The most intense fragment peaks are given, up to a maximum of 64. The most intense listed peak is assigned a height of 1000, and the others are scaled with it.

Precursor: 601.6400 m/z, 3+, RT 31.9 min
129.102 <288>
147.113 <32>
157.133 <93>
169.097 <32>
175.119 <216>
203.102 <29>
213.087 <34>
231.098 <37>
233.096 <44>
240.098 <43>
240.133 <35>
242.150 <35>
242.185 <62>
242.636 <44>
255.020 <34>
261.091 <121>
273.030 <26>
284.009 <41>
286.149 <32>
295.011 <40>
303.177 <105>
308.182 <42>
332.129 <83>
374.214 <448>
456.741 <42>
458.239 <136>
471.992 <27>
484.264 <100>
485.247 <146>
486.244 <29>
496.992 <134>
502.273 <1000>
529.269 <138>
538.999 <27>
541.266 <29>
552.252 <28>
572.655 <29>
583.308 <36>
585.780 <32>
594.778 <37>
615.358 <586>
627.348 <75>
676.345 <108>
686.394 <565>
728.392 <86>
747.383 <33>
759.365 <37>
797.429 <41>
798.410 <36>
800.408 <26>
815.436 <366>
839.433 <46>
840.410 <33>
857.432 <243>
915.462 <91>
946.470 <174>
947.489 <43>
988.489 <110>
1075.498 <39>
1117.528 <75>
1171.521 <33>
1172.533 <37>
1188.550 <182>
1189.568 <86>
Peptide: LKEQQTEMEAIQAQR (0.95)
Molecular formula: C74H127N23O27S
Theoretical neutral mass: 1801.8992 Da
Precursor error: -0.6 ppm
Cleavages seen: 11 of 14
Protein's organism: Homo sapiens
Order taken from the database: L1-K2, E3-Q5
Fragment matches: 175.119 = y1, 203.102 = TE-CO internal, 213.087 = TE-H2O internal, 231.098 = TE internal, 233.096 = EM-CO internal, 242.150 = IQ internal, 242.185 = b2, 261.091 = EM internal, 286.149 = y2-NH3, 303.177 = y2, 308.182 = y5(2+), 332.129 = MEA internal, 374.214 = y3, 484.264 = y4-H2O, 485.247 = y4-NH3, 502.273 = y4, 585.780 = b10-H2O(2+), 594.778 = b10(2+), 615.358 = y5, 627.348 = b5, 686.394 = y6, 728.392 = b6, 797.429 = y7-H2O, 798.410 = y7-NH3, 815.436 = y7, 839.433 = b7-H2O, 840.410 = b7-NH3, 857.432 = b7, 946.470 = y8, 1117.528 = b9, 1171.521 = b10-NH3, 1172.533 = b10-NH3 iso1, 1188.550 = b10

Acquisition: Organism of origin: Homo sapiens. The peptides come from proteins digested with trypsin. Spectra were acquired by HCD fragmentation.